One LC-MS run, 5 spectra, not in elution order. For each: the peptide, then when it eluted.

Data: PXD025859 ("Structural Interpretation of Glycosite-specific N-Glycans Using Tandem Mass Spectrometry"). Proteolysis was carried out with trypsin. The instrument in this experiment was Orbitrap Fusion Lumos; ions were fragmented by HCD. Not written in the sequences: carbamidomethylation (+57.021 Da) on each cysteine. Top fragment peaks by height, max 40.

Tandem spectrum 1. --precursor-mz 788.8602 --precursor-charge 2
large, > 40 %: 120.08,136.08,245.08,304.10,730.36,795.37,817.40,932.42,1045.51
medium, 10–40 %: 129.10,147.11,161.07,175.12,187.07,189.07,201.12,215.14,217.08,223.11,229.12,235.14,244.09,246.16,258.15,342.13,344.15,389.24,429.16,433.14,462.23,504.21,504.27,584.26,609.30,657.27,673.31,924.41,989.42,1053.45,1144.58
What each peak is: y9+ 1045.51, int DE 245.08, y7+ 817.40, y8+ 932.42, y6+ 730.36, b3+ 304.10, int PED 342.13, a2+ 161.07, y1-H2O+ 129.10, b4+ 433.14, int DEV 344.15, int DE-CO 217.08, y10+ 1144.58, b2+ 189.07, y4+ 504.27, int EV-CO 201.12, y1+ 147.11, y3+ 389.24, int PEDLE 584.26, int EV 229.12, int DSPE 429.16, y2-H2O+ 258.15
Ranking:
  GMDEVLDSPEDLEK 0.99
tR = 66.1 min

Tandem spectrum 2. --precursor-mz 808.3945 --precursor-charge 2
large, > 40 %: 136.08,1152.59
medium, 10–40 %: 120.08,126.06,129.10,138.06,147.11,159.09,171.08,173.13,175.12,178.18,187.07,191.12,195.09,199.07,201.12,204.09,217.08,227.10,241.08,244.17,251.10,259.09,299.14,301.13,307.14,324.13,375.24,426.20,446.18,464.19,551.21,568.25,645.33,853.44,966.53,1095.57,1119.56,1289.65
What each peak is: y10+ 1152.59, immonium Y 136.08, y11++ 645.33, y3+ 375.24, y7+ 853.44, y8+ 966.53, y1+ 175.12, b3+ 464.19, int HG 195.09, y9+ 1095.57, int LS 201.12, int SY 251.10, y11+ 1289.65, a2+ 299.14, int GE 187.07, b3-H2O+ 446.18, int LS-CO 173.13, int HGE 324.13, int YH 301.13
Ranking:
  YYHGELSYLN(+0.98)VTR 0.95
tR = 59.9 min

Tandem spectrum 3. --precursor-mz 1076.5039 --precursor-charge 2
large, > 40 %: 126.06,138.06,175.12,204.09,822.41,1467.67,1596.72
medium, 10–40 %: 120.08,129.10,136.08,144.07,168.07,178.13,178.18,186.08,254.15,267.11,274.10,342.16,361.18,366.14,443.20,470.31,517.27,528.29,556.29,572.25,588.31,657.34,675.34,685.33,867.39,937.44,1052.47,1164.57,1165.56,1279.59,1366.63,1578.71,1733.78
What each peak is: y14+ 1467.67, y8+ 822.41, y1+ 175.12, y15+ 1596.72, y13+ 1366.63, y9+ 937.44, y10+ 1052.47, b5+ 556.29, int HE 267.11, a5+ 528.29, b6+ 685.33, y12+ 1279.59, b3-H2O+ 254.15, y11+ 1165.56, y15-H2O+ 1578.71, y7-H2O+ 657.34, y7+ 675.34, y5+ 517.27, immonium F 120.08, y16+ 1733.78, y16++ 867.39, y3+ 361.18, int GFH 342.16, y6+ 588.31, int TGFH 443.20
Ranking:
  LTGFHETSNIN(+0.98)DFSAGVAN(+0.98)R 0.98
tR = 61.9 min

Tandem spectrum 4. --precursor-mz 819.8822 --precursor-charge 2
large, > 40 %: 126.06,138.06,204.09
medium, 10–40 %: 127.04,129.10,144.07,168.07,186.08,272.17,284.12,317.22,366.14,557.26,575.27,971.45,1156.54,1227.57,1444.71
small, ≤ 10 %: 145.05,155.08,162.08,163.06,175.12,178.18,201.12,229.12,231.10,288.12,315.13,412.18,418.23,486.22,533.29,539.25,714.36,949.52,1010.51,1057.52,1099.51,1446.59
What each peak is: y14+ 1156.54, y15+ 1227.57, y11+ 971.45, y2+ 272.17, b3+ 284.12, y8+ 714.36, y13+ 1099.51, b4+ 412.18, y1+ 175.12, b2+ 155.08
Ranking:
  PGEQAGGAGAEGAAGGEPR 0.99
tR = 29.2 min

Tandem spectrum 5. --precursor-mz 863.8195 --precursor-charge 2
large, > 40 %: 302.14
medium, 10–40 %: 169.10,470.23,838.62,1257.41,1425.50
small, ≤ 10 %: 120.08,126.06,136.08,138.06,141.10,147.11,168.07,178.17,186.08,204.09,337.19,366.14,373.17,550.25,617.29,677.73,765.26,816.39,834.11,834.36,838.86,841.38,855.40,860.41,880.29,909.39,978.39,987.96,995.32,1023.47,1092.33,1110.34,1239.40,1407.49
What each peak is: y3+ 302.14, b12+ 1425.50, y5+ 470.23, b10+ 1257.41, int PA 169.10, b9+ 1110.34, b12-H2O+ 1407.49, b10-H2O+ 1239.40, y4+ 373.17, y6+ 617.29, b9-H2O+ 1092.33, int PA-CO 141.10, int PAPA 337.19, b7+ 880.29, b8+ 995.32, immonium F 120.08, b6+ 765.26
Ranking:
  FEEEDDDDDFPAPAD 0.99
tR = 66.9 min